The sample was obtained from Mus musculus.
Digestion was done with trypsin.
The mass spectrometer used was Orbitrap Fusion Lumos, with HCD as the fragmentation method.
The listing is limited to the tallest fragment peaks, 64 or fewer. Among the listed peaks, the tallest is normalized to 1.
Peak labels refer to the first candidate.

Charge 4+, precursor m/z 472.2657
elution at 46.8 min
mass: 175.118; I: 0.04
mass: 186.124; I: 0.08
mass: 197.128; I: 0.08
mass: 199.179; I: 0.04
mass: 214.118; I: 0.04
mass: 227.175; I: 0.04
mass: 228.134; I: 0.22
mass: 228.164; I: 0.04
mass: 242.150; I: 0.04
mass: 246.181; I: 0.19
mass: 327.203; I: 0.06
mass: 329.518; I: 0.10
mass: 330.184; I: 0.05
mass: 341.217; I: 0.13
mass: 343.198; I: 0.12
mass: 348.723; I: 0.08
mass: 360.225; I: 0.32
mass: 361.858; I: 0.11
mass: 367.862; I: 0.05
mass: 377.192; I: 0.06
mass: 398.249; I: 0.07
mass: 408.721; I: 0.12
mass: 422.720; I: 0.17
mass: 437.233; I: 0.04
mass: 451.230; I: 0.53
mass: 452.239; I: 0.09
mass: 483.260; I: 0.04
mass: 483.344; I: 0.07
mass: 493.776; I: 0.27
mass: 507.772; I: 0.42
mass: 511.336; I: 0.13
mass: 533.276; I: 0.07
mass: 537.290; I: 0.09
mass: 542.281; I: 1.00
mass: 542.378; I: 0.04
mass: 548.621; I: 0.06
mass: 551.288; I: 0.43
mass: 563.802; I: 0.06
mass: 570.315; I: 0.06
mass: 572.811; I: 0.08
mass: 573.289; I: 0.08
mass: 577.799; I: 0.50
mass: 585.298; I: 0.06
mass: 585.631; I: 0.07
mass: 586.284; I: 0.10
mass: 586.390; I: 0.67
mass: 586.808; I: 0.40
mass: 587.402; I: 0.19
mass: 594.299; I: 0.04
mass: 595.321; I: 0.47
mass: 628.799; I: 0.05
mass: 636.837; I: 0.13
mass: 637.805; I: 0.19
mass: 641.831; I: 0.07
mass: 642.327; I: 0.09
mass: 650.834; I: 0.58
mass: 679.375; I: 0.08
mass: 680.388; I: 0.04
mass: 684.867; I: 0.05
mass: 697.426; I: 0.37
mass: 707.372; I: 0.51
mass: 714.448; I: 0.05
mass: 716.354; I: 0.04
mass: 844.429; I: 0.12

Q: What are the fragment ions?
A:
| m/z | ion |
|---|---|
| 186.124 | internal-NV-CO |
| 199.179 | internal-IL-CO |
| 214.118 | internal-NV |
| 227.175 | internal-IL |
| 228.134 | internal-LN |
| 242.150 | internal-QI |
| 246.181 | y2 |
| 327.203 | internal-LNV |
| 341.217 | internal-ILN |
| 343.198 | y3-NH3 |
| 360.225 | y3 |
| 367.862 | b9+++ |
| 422.720 | b6++ |
| 451.230 | b7++ |
| 507.772 | b8++ |
| 542.281 | b9-H2O++ |
| 551.288 | b9++ |
| 570.315 | b4 |
| 577.799 | b10-H2O++ |
| 586.390 | y5 |
| 586.808 | b10++ |
| 641.831 | b11-H2O++ |
| 642.327 | b11-NH3++ |
| 650.834 | b11++ |
| 679.375 | a5 |
| 697.426 | y6-NH3 |
| 707.372 | b5 |
| 714.448 | y6 |
| 844.429 | b6 |

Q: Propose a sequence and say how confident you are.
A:
1. LRNWHHGLSAQILNVK (0.90)

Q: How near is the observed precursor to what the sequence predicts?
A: Against the calculated m/z of 472.2681, the error is -5.2 ppm.